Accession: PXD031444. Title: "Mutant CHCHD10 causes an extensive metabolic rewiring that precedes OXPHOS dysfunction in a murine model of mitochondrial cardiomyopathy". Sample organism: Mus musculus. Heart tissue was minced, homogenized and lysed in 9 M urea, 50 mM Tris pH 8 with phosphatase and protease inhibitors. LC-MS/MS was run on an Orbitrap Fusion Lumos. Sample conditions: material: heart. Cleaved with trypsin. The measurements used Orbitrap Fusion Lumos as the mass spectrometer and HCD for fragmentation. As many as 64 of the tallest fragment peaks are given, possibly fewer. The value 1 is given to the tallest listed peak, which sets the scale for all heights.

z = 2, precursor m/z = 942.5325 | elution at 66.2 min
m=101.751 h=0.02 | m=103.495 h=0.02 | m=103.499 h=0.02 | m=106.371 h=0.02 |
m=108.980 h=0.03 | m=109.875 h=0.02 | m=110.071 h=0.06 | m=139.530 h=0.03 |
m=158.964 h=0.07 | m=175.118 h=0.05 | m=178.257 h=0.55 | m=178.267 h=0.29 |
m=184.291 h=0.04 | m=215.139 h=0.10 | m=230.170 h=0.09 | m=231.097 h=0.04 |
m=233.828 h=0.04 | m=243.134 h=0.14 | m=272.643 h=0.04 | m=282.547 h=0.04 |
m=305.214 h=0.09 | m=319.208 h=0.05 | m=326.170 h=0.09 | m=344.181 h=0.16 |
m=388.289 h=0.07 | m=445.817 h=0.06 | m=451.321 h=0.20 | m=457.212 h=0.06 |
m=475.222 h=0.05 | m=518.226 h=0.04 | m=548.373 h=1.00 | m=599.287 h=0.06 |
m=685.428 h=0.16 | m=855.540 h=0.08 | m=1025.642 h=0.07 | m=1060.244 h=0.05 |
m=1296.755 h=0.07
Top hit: IETMLGDVAVAVHPK(tmtpro)
Chance of being right: 0.99
PTMs: a TMTpro tag on K15; Monoisotopic mass: 1883.0511 Da; Precursor error: -0.4 ppm; Matched intensity: 58%; Backbone bonds with an ion: 9 of 14; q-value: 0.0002
Assigned peaks:
110.071  immonium H
215.139  a2
231.097  internal-ET
243.134  b2
305.214  intact tag
326.170  b3-H2O
344.181  b3
451.321  y1
457.212  b4-H2O
475.222  b4
548.373  y2
685.428  y3
855.540  y5
1025.642  y7
1296.755  y10